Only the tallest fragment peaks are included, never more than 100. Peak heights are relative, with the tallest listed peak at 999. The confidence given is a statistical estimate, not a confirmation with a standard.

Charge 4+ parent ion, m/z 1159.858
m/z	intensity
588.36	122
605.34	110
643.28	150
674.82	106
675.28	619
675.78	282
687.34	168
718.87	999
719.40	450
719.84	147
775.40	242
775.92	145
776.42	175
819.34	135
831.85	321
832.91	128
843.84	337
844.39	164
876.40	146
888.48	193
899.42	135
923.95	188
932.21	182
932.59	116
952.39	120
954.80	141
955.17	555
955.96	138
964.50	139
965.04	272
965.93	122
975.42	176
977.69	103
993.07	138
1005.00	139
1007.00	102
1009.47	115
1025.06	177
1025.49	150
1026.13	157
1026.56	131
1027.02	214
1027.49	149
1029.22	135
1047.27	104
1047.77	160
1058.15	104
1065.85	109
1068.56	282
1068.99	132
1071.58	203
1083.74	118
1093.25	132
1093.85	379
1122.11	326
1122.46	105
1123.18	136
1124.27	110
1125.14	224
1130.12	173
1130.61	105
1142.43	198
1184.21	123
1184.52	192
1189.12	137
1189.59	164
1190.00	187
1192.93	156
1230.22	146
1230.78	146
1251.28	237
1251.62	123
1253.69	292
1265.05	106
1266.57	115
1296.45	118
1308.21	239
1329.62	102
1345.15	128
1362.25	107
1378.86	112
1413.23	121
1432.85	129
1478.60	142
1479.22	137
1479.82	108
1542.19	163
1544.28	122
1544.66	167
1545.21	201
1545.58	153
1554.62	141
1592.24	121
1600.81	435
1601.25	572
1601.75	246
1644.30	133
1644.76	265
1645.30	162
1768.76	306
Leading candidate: [TMTpro]-NIEFFGGDPSSVTIFGESAGAISVSSLILSPM[Oxidation]AEGLFHK[TMTpro] (confidence 90%)
PTMs: a TMTpro tag on the N-terminus, oxidation on M32 and a TMTpro tag on K39; Formula: C198[13C]14H329N45[15N]4O64S; Monoisotopic mass: 4635.4068 Da; Intensity explained: 22%; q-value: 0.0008; Precursor neutral mass: 4635.403 Da
Fragment assignments:
* 588.36 = y2
* 675.28 = y9++
* 718.87 = y10++
* 831.85 = y12++
* 888.48 = y5-NH3 or y13++
* 932.21 = y14++
* 1130.61 = b19++
* 1184.52 = b8
* 1189.12 = y20++
* 1251.28 = b22++
* 1544.28 = b28++
* 1601.25 = b29++
* 1644.30 = b30++
* 1768.76 = b14

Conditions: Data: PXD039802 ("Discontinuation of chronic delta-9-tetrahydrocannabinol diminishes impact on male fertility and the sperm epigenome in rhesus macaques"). Sample source (organism): Macaca mulatta. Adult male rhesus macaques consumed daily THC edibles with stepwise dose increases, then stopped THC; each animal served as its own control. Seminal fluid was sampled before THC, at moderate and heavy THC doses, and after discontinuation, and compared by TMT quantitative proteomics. Experimental condition: run type: fraction series; material: seminal fluid; mixed conditions: pre-THC, moderate THC, heavy THC and post-discontinuation samples plus pooled reference. Proteolytic enzyme: trypsin. Measurements were performed with Orbitrap Fusion as the instrument. Fragment masses are of low resolution, good to about 0.5 m/z.